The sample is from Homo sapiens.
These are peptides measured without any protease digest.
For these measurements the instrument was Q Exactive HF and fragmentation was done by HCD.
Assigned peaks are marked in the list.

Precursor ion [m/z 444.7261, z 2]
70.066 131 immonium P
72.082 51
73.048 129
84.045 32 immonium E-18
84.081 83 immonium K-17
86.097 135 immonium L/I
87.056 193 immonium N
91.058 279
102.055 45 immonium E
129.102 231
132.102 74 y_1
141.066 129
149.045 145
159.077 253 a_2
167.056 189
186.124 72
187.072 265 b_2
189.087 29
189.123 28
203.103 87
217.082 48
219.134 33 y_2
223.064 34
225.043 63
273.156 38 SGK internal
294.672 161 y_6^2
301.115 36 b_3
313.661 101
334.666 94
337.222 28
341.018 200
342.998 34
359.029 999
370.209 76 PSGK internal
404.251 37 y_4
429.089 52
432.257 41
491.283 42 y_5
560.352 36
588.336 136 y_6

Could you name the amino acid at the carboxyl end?
That is leucine or isoleucine (L/I).

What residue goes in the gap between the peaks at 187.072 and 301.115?
The gap amounts to 114.043; the matching residue is asparagine (N) at residue mass 114.043.

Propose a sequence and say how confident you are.
GENPSGKSL (prob. 0.99)

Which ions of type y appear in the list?
y1, y2, y4, y5 and y6.

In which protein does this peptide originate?
Tubulin monoglutamylase TTLL4 (TTLL4, Q14679), residues 189 to 197.